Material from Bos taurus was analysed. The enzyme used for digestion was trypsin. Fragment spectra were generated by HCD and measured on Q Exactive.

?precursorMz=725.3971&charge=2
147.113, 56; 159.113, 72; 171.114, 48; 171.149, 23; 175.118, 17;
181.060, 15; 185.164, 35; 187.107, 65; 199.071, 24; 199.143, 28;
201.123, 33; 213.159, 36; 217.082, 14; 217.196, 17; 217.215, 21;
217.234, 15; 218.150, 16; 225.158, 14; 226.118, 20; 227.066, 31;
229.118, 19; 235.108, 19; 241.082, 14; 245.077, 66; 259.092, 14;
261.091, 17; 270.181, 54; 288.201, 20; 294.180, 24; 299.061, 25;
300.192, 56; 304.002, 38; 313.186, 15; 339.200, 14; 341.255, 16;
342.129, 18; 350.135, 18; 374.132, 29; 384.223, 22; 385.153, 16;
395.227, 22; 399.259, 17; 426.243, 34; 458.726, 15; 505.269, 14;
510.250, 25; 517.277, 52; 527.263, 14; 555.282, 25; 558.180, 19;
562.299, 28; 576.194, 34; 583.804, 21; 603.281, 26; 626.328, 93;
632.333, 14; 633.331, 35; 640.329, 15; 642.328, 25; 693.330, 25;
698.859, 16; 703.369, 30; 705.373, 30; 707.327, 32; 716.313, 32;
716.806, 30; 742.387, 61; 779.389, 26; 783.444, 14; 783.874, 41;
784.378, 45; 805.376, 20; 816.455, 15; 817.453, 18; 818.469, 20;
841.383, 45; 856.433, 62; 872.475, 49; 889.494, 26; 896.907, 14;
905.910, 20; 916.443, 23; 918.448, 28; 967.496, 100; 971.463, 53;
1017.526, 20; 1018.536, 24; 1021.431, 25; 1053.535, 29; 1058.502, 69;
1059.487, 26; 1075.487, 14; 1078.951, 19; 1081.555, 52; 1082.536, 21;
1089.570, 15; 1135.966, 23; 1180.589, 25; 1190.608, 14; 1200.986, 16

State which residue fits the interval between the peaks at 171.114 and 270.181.
The gap is 99.067, which matches valine (V), residue mass 99.068.

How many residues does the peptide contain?
Residues: 13.

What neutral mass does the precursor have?
The expression (m/z − 1.00728) × 2 evaluates to 1448.780 Da.

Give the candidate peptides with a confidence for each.
VAVVNPQPQPWSK
Posterior probability: 0.99

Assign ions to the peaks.
967.496 (y8) | 742.387 (y6) | 147.113 (y1) | 270.181 (b3) | 517.277 (y4) | 1081.555 (y9) | 171.114 (b2)